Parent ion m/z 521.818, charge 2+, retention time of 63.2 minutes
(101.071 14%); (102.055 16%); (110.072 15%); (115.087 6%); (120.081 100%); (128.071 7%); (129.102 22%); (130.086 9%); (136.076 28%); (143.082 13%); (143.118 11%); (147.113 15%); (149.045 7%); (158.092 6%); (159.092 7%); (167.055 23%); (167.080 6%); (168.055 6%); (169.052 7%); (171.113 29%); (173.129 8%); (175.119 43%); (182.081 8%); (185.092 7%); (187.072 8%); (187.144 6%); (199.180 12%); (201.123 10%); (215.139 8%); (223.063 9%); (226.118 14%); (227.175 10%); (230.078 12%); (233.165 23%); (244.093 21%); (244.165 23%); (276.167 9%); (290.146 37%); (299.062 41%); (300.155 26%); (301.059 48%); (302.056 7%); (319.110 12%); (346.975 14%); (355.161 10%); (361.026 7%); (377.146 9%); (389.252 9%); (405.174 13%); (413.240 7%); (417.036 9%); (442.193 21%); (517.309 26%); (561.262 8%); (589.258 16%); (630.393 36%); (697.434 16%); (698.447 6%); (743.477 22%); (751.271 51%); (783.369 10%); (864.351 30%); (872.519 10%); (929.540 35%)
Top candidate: LGELLQLTR
P(correct): 99%
Mods: none
Matched intensity: 27%
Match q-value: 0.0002
From protein: Sister chromatid cohesion protein DCC1 (Dmel\CG11788, Q4V3Z5)
Protein positions: 175-183
Protein's organism: Drosophila melanogaster
Precursor neutral mass: 1041.621 Da
Residues whose order the peaks leave open: none
Ions assigned:
y1: 175.12
y5: 630.39
y8: 929.54
b2: 171.11
b3: 300.16
y4: 517.31
y6: 743.48
Imm-E: 102.06
Imm-Q: 101.07
a2: 143.12
y7: 872.52
y3: 389.25
y2: 276.17
b4: 413.24
y1-NH3: 158.09

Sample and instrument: The sample originates from Drosophila melanogaster. Enzyme: trypsin. Note that the data were acquired on Q Exactive with HCD fragmentation.